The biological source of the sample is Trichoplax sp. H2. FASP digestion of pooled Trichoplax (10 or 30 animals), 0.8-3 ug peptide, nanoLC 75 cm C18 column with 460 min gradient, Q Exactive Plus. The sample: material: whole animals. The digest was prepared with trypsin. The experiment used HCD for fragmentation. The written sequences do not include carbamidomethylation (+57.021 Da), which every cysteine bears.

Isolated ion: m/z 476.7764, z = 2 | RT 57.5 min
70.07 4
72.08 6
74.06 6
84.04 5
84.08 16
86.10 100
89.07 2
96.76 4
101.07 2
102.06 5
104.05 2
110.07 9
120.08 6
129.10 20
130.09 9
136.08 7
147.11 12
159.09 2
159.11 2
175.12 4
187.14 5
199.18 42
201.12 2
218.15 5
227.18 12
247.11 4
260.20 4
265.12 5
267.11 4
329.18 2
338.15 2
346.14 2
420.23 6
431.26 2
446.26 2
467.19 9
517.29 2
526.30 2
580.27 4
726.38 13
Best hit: LLAEHEIK, 0.98
Molecular formula: C43H73N11O13 | Mass error: -0.7 ppm | Backbone bonds with an ion: 5 of 7 | Neutral mass: 951.538 Da
Fragment assignments: 86.10: imm L/I, 199.18: a2, 129.10: y1-H2O, 84.08: imm K-NH3, 726.38: y6, 227.18: b2, 147.11: y1, 110.07: imm H, 130.09: y1-NH3, 467.19: int(AEHE), 420.23: y7++, 102.06: imm E, 84.04: imm E-H2O, 260.20: y2, 267.11: int(EH), 526.30: y4, 338.15: int(AEH)